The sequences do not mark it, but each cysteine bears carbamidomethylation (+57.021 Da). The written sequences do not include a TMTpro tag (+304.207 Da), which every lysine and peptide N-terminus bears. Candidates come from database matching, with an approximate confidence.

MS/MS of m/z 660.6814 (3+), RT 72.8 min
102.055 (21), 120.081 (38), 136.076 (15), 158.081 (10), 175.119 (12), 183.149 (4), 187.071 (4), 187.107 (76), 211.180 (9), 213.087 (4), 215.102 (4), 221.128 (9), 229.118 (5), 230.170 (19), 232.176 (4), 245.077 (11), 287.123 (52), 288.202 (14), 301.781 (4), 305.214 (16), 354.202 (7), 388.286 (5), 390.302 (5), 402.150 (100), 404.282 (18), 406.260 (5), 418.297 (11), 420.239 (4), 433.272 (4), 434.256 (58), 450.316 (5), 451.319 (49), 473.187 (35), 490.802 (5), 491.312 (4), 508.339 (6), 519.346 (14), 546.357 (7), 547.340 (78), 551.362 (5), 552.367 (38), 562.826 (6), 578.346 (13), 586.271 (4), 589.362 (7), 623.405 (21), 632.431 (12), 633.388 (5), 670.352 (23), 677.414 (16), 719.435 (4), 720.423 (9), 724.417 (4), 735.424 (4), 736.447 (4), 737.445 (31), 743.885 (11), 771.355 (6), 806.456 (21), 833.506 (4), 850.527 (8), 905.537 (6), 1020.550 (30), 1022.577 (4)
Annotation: 420.239 [b1 +D] | 490.802 [b3^2 +QK] | 670.352 [b6^2 +EDD] | 743.885 [b7^2 +F] | 102.055 [imm. E] | 120.081 [imm. F] | 305.214 [cleaved tag]
First choice: DQKEDDFITFN (high)
PTMs: only the fixed ones; Molecular formula: C76[13C]14H136N16[15N]4O29; Mass error: +4.6 ppm; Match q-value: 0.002; Residues whose order the peaks leave open: Q2-K3, E4-D6, I8-N11

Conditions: The sample was sourced from Arabidopsis thaliana. Sample conditions: material: seedlings; medium: MS solid medium. Enzyme used for proteolysis: trypsin. Mass spectrometer Q Exactive HF, fragmentation HCD.